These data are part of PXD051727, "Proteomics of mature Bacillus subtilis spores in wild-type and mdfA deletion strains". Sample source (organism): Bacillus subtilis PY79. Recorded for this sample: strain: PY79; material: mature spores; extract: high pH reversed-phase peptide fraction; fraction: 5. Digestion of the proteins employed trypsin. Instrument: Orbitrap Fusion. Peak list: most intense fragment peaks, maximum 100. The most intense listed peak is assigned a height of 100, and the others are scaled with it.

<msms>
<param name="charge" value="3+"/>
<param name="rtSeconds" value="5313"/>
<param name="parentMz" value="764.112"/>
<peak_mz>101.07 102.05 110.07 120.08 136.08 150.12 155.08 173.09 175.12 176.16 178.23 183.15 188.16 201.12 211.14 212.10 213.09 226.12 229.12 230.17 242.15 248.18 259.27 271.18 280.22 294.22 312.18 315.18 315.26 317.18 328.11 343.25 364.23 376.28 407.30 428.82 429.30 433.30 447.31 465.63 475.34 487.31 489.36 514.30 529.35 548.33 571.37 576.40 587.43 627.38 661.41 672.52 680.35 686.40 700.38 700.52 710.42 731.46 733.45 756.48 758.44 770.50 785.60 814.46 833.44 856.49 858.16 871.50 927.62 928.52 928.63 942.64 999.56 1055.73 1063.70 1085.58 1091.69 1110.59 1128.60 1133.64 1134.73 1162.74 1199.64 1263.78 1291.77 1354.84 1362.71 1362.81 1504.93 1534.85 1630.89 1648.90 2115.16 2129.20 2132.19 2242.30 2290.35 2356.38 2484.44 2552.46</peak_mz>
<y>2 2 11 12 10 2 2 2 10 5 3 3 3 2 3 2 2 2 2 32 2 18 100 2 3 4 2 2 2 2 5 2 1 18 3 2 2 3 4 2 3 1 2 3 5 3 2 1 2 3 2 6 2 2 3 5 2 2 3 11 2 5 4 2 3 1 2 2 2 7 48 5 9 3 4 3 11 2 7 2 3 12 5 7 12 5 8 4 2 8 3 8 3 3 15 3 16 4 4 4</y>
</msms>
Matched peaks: y1 175.12; y5 529.35; y7 756.48; y8 871.50; y9 928.52; y10 999.56; y11 1128.60; y12 1199.64; y13 1362.71; b1 587.43; b1^2 294.22; b2 700.52; b3^2 407.30; b4 928.63; b5 1091.69; b6 1162.74; b7 1291.77; b8 1362.81; b9^2 710.42; b10 1534.85; b11 1648.90; y2-NH3 271.18; y11-H2O 1110.59; b11-H2O 1630.89; a2 672.52; a3 785.60; a5 1063.70; a6 1134.73; a7 1263.78; precursor-NH3^3 758.44; internal IGA 242.15; imm E 102.05; imm Y 136.08; whole tag 230.17
Plausible peptides:
1) (+229.16)-K(+229.16)LLDYAEAGDNIGALLR, 99%
Modifications: a TMT 6/10/11-plex tag on the N-terminus and a TMT 6/10/11-plex tag on K1; Chemical formula: C97[13C]8H174N24[15N]2O30; Calculated monoisotopic mass: 2289.3098 Da; Intensity explained: 43%; Protein match: Elongation factor Tu (tuf, P33166); Location: 266-282; Order taken from the database: G13-L16